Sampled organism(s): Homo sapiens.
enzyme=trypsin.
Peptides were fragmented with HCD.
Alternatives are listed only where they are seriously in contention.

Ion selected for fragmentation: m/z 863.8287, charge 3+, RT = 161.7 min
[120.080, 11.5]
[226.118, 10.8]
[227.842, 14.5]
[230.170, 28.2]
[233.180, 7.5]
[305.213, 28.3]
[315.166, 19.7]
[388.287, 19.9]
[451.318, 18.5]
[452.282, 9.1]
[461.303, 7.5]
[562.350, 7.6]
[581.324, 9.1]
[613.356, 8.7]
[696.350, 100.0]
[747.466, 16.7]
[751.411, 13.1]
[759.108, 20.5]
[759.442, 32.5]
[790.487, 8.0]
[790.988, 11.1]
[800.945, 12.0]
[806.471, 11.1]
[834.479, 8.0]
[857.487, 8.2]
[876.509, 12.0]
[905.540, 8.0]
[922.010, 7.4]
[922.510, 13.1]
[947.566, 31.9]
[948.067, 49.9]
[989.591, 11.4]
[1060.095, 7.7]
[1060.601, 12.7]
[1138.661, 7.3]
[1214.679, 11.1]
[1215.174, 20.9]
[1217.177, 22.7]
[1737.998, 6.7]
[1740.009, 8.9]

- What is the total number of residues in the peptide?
  14 residues.

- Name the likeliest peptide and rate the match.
  [TMTpro]-FEDPK[TMTpro]FEVIEK[TMTpro]PQA, firm

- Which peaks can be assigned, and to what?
  696.350 (b3) | 948.067 (y11^2 13C) | 947.566 (y11^2) | 305.213 (cleaved tag) | 315.166 (y3) | 747.466 (y4) | 922.510 (b10^2 13C) | 751.411 (b7^2) | 1060.601 (y13-H2O^2) | 800.945 (b8^2) | 876.509 (y5) | 120.080 (imm F) | 989.591 (y6) | 806.471 (int PK[TMTpro]FE) | 226.118 (int PQ) | 581.324 (b2) | 452.282 (b1) | 613.356 (b5^2) | 857.487 (b9^2) | 905.540 (int PK[TMTpro]FEV) | 562.350 (int EK[TMTpro]) | 922.010 (b10^2)

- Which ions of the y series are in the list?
  y3, y4, y5, y6 and y11.

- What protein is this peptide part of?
  ATP synthase peripheral stalk subunit F6, mitochondrial (ATP5PF, P18859), residues 95 to 108.